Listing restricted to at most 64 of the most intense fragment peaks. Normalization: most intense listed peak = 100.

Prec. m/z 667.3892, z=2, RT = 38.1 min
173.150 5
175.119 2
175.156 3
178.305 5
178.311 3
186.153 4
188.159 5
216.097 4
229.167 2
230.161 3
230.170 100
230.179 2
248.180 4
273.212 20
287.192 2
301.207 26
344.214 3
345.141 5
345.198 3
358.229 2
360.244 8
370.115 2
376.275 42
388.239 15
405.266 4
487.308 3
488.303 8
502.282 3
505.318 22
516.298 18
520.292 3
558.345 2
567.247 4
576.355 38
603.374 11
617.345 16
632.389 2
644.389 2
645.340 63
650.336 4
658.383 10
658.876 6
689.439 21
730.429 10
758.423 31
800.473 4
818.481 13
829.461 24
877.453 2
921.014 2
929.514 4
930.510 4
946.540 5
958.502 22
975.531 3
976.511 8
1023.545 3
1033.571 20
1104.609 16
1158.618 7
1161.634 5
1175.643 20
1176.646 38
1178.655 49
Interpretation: (+229.16)-ASQELAEK(+229.16)
Match probability: 75%
Alternative assignments: (+229.16)-ASQEIAEK(+229.16), probability 20%
The sequence fits with Ile and with Leu.
Precursor neutral mass: 1332.764 Da
Peak assignments for the first candidate:
173.150 5 unknown
175.119 2 unknown
175.156 3 unknown
178.305 5 unknown
178.311 3 unknown
186.153 4 unknown
188.159 5 unknown
216.097 4 int(SQ)
229.167 2 unknown
230.161 3 unknown
230.170 100 intact tag
230.179 2 unknown
248.180 4 unknown
273.212 20 a1
287.192 2 unknown
301.207 26 b1
344.214 3 unknown
345.141 5 int(SQE)
345.198 3 unknown
358.229 2 unknown
360.244 8 a2
370.115 2 unknown
376.275 42 y1
388.239 15 b2
405.266 4 unknown
487.308 3 y2-H2O
488.303 8 a3
502.282 3 unknown
505.318 22 y2
516.298 18 b3
520.292 3 unknown
558.345 2 y3-H2O
567.247 4 unknown
576.355 38 y3
603.374 11 unknown
617.345 16 a4
632.389 2 unknown
644.389 2 unknown
645.340 63 b4
650.336 4 unknown
658.383 10 precursor-H2O²⁺
658.876 6 precursor-NH3²⁺
689.439 21 y4
730.429 10 a5
758.423 31 b5
800.473 4 y5-H2O
818.481 13 y5
829.461 24 b6
877.453 2 unknown
921.014 2 unknown
929.514 4 y6-NH3
930.510 4 a7
946.540 5 y6
958.502 22 b7
975.531 3 unknown
976.511 8 unknown
1023.545 3 unknown
1033.571 20 y7
1104.609 16 unknown
1158.618 7 unknown
1161.634 5 unknown
1175.643 20 unknown
1176.646 38 unknown
1178.655 49 unknown

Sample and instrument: organism=Mus musculus. Jejunal tissue lysed by bead-beating, trypsin digested, TMT 6-plex labelled, C18 nanoLC 120 min gradient, Orbitrap Fusion Lumos with MS2 and MS3 (SPS) acquisition. The protein sample was treated with trypsin for digestion. Fragmentation was carried out by HCD, with Orbitrap Fusion Lumos as the instrument.